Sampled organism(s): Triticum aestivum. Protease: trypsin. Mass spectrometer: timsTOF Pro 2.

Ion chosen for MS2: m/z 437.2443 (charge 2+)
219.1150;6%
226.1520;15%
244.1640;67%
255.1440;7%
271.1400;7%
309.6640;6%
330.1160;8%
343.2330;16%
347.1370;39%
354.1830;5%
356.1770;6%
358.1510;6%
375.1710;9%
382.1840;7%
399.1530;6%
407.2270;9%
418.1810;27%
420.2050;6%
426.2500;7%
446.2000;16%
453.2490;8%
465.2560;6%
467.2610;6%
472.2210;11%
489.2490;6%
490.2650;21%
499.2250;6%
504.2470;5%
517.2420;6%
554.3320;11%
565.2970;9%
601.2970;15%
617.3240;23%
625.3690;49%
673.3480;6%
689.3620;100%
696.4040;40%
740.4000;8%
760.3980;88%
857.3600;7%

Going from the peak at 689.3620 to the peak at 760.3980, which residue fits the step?
The observed gap, 71.0360, agrees with the residue mass of alanine (A), 71.0371.

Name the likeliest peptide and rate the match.
LAAQM[Oxidation]VPK [high]

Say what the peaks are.
226.1520 -> y2-H2O+, 244.1640 -> y2+, 271.1400 -> internal AAQ, 309.6640 -> y5++, 343.2330 -> y3+, 347.1370 -> internal AQM[Oxidation], 467.2610 -> b5-CH4SO+, 472.2210 -> internal QM[Oxidation]VP, 490.2650 -> y4+, 601.2970 -> y5-NH3+, 689.3620 -> y6+, 696.4040 -> y7-CH4SO+, 760.3980 -> y7+

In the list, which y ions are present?
y2, y3, y4, y5, y6 and y7.